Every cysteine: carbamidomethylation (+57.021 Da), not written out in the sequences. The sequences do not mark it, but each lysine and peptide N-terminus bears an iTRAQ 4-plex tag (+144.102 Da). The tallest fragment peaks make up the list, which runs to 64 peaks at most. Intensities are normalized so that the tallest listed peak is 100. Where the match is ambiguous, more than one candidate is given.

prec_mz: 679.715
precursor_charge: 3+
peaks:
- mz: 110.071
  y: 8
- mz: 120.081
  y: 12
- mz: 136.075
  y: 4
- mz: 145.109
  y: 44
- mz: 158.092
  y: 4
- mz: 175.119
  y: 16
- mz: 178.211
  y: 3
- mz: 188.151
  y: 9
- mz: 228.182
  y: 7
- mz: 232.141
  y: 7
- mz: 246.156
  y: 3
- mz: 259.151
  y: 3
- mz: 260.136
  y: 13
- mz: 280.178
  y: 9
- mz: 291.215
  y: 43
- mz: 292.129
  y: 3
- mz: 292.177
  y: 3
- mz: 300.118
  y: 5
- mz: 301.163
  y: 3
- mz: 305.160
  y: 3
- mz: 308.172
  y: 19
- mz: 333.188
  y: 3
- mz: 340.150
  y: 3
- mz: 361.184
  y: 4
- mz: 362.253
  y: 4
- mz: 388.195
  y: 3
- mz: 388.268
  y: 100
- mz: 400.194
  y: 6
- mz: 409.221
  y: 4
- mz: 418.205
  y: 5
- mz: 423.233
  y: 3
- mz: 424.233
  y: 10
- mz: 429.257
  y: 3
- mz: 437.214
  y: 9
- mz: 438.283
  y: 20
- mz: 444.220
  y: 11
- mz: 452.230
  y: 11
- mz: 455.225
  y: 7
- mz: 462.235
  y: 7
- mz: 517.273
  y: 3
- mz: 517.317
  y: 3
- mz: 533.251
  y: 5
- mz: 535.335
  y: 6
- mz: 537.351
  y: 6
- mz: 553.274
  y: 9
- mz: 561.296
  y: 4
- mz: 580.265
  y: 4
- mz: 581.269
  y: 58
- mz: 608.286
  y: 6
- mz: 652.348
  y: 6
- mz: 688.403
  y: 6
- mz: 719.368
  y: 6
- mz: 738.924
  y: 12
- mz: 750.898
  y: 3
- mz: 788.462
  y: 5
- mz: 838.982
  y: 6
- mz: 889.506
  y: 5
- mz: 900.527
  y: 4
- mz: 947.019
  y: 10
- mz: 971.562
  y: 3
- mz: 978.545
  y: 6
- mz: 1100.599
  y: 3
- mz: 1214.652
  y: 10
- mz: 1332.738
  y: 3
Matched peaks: Imm-F = 120.081, tag ion = 145.109, a1 = 232.141, b1 = 260.136, y1 = 291.215, a2 = 333.188, b2 = 361.184, y2 = 438.283, b3-18 = 444.220, b3 = 462.235, y3 = 537.351, b4 = 561.296, y11^2 = 688.403, b6 = 719.368, y12^2 = 738.924, b13^2 = 750.898, y13^2 = 788.462, y14^2 = 838.982, y15^2 = 889.506, y7 = 978.545
Top candidate: DTTVTGLGR(me)GQQQVFK
Chance of being right: 85%
Alternatives: nothing close
Modified residues: methylation on R9
Elemental formula: C83[13C]6H149N25[15N]2O27
Monoisotopic mass: 2036.1258 Da
Explained intensity: 36%
Protein: Trifunctional enzyme subunit alpha, mitochondrial (Hadha, Q8BMS1)
Location: 391-406
Species: Mus musculus
Precursor neutral mass: 2036.123 Da
Order not shown by the fragments: L7-R9, G10-Q13

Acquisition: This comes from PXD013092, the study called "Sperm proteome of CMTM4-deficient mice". Material from Mus musculus was analysed. The proteins underwent trypsin digestion. Instrument for these spectra: Q Exactive.